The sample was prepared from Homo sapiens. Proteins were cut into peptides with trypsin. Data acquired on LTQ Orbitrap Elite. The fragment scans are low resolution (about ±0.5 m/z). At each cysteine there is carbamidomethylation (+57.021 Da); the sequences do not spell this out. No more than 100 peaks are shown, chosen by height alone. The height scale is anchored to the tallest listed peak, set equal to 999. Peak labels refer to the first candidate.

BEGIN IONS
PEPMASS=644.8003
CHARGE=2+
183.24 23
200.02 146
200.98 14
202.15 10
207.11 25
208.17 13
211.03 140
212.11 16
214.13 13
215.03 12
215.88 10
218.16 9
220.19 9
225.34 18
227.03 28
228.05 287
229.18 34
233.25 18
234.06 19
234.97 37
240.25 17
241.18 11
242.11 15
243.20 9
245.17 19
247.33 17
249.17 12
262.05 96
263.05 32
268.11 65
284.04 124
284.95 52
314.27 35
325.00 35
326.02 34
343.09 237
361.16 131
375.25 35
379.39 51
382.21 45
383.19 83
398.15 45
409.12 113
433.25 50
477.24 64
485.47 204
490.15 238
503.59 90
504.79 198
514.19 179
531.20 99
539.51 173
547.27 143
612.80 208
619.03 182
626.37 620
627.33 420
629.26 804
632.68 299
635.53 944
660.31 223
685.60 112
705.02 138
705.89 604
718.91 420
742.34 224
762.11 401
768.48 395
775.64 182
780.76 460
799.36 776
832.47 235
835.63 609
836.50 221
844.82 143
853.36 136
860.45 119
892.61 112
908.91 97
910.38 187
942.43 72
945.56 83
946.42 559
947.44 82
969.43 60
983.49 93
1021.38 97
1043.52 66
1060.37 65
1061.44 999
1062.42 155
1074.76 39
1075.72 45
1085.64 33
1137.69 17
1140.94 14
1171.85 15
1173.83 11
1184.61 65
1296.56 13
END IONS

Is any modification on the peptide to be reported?
Yes, it carries a heavy SILAC label on R11.

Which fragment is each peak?
268.11 y2 +SR[+6.0201] | 383.19 y3 +D | 514.19 y4 +M | 629.26 y5 +D | 742.34 y6 +I | 799.36 y7 +G | 946.42 y8 +F | 1061.44 y9 +D | 531.20 y9²⁺ | 228.05 b2 +NL | 343.09 b3 +D | 490.15 b4 +F | 547.27 b5 +G | 660.31 b6 +I | 1021.38 b9 +DMD | 1043.52 y9-H2O | 211.03 b2-NH3 | 325.00 b3-H2O | 200.02 a2 | 635.53 p-H2O²⁺ | 947.44 y8 isotope | 1062.42 y9 isotope

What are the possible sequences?
NLDFGIDMDSR[+6.0201]
Match probability: 0.99

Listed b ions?
b2, b3, b4, b5, b6 and b9.

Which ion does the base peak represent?
Assignment for m/z 1061.44: y9, i.e. the last 9 residues (DFGIDMDSR), charge 1+.

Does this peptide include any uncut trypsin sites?
Missed sites: 0.

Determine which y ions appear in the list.
y2, y3, y4, y5, y6, y7, y8 and y9.